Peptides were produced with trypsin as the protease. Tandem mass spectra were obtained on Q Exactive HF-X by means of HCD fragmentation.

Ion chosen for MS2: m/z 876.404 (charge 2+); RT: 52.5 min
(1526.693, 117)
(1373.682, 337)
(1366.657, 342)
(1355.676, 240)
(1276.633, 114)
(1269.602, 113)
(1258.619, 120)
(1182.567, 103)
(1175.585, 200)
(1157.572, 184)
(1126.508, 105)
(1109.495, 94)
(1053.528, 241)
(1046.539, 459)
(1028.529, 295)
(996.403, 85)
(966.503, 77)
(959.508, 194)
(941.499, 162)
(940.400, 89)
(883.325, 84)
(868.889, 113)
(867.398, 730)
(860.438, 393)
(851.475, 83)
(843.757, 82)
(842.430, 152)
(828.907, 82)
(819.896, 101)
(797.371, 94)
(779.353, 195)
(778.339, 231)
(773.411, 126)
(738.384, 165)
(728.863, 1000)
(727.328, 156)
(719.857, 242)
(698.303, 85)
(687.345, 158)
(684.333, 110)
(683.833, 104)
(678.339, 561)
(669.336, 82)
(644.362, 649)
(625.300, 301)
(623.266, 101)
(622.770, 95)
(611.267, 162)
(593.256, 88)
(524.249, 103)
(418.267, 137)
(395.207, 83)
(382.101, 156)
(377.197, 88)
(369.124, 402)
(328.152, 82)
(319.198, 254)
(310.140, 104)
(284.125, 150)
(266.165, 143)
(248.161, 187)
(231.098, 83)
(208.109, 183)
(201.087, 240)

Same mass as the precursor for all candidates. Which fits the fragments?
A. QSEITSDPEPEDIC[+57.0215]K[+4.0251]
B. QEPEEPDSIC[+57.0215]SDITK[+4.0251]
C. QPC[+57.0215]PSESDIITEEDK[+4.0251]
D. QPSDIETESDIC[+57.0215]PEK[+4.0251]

QPC[+57.0215]PSESDIITEEDK[+4.0251] (C).

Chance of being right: 0.99
Peak identities:
- 208.109: b2-H2O
- 266.165: y2
- 369.124: b3-NH3
- 377.197: y3-H2O
- 395.207: y3
- 524.249: y4
- 625.300: y5
- 683.833: y12 2+
- 684.333: y12 2+ M+1
- 738.384: y6
- 851.475: y7
- 867.398: p-H2O 2+
- 883.325: b8-H2O
- 966.503: y8
- 996.403: b9-H2O
- 1053.528: y9
- 1109.495: b10-H2O
- 1182.567: y10
- 1269.602: y11
- 1366.657: y12
- 1526.693: y13